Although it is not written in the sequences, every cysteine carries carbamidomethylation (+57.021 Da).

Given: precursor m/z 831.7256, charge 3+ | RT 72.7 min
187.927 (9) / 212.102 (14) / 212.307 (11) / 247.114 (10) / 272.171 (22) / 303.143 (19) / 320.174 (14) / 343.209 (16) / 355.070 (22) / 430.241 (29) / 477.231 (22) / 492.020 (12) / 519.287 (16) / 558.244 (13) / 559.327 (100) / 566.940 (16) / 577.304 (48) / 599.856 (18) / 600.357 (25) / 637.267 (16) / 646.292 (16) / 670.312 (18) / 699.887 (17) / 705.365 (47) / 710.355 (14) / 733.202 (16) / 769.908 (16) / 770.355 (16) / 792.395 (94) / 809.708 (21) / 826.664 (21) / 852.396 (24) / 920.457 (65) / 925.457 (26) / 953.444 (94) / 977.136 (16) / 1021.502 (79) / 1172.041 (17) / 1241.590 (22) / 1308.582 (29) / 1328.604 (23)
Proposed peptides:
* YRPSFSNTPNSGYTQSQFSAPR selected as M+1 - 0.85
* none of these - 0.15
Chemical formula: C109H158N32O36; Calculated mass: 2491.1516 Da; Matched intensity: 61%; Protein: Caprin-1 (CAPRIN1, Q14444); Position in protein: 639-660; Species: Homo sapiens; Order taken from the database: Y1-R2, P3-N7, P9-N10, P21-R22
Ion assignments: {"internal-PN": 212.102, "y2": 272.171, "b2-17": 303.143, "b2": 320.174, "y3": 343.209, "y4": 430.241, "b8^2+": 477.231, "y5": 577.304, "b12-17^2+": 646.292, "y6": 705.365, "y14^2+": 770.355, "y7": 792.395, "b7": 852.396, "y8": 920.457, "b8": 953.444, "y9": 1021.502, "y11": 1241.590, "b12": 1308.582, "y12": 1328.604}

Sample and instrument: The analysed material came from Homo sapiens. Conditions of this sample: run type: fraction series; material: cell lysate tryptic digest; method: 2D SCX-RP UHPLC-MS/MS, long gradients; fraction: SCX 500 mM salt step. Fragmentation | HCD.